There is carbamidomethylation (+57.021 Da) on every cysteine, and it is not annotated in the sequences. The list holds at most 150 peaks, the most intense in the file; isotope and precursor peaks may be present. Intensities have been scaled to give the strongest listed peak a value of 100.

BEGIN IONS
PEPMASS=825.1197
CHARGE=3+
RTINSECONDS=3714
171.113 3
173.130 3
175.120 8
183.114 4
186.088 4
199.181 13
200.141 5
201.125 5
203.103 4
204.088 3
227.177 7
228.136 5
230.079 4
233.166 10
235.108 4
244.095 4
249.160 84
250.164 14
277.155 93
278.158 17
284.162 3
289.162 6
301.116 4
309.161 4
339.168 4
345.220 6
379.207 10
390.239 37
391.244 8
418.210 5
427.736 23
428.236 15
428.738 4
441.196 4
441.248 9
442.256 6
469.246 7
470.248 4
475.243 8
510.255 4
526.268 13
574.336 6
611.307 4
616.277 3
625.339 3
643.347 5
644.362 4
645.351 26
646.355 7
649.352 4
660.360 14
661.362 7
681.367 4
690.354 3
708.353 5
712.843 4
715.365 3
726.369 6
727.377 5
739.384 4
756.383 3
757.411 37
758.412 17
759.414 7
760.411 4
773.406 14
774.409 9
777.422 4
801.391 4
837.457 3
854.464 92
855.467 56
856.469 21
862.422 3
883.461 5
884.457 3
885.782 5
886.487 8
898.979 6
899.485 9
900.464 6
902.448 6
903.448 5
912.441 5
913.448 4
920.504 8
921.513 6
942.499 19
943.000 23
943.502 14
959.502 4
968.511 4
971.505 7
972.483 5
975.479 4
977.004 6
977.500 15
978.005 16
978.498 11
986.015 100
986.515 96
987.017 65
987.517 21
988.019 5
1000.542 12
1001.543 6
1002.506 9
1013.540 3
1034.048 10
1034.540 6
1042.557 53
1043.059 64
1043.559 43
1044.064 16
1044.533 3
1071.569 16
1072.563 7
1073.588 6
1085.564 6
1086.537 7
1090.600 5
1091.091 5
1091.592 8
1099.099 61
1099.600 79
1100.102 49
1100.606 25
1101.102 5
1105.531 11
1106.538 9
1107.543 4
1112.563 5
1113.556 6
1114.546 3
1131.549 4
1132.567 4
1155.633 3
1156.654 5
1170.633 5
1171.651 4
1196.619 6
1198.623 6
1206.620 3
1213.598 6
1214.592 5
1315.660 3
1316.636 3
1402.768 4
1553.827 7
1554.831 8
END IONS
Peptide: YLLISSSRPGTQVANLQGIWNR
Chance of being right: 90%
Calculated mass: 2472.3237 Da; Error: +5.5 ppm; Intensity explained: 65%; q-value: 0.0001
Interpreted peaks: 171.11 (internal-VA), 173.13 (internal-IS-CO), 175.12 (y1), 183.11 (internal-IS-H2O), 186.09 (internal-AN), 199.18 (internal-LL-CO), 200.14 (internal-QV-CO), 201.13 (internal-IS), 227.18 (internal-LL), 228.14 (internal-QV), 249.16 (a2), 250.16 (a2+i), 277.16 (b2), 278.16 (b2+i), 289.16 (y2), 390.24 (b3), 391.24 (b3+i), 475.24 (y3), 643.35 (b12-H2O^2), 645.35 (y5), 646.36 (y5+i), 756.38 (y6-NH3), 773.41 (y6), 774.41 (y6+i), 777.42 (y14^2), 886.49 (y7), 898.98 (y16^2), 899.49 (y16^2+i), 920.50 (b8), 921.51 (b8+i), 942.50 (y17^2), 943.00 (y17^2+i), 943.50 (y17^2+2i), 977.00 (y18-H2O^2), 977.50 (y18-NH3^2), 978.01 (y18-NH3^2+i), 978.50 (y18-NH3^2+2i), 986.02 (y18^2), 986.52 (y18^2+i), 987.02 (y18^2+2i), 987.52 (y18^2+3i), 1000.54 (y8), 1001.54 (y8+i), 1034.05 (y19-NH3^2), 1034.54 (y19-NH3^2+i), 1042.56 (y19^2), 1043.06 (y19^2+i), 1043.56 (y19^2+2i), 1044.06 (y19^2+3i), 1071.57 (y9), 1072.56 (y9+i), 1090.60 (y20-NH3^2), 1099.10 (y20^2), 1099.60 (y20^2+i), 1100.10 (y20^2+2i), 1100.61 (y20^2+3i), 1155.63 (y21^2), 1170.63 (y10), 1402.77 (b13), 1553.83 (y14), 1554.83 (y14+i)

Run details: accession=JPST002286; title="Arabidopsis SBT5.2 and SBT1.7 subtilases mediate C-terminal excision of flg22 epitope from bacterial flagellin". Recorded for this sample: organism: Arabidopsis thaliana; strain: Columbia; material: submerged culture medium; genotype: wild type; medium: B5 liquid medium with 1% sucrose; extract: Lys-C/trypsin digest. Digestion protease: trypsin. Run on Q Exactive, fragmented with HCD.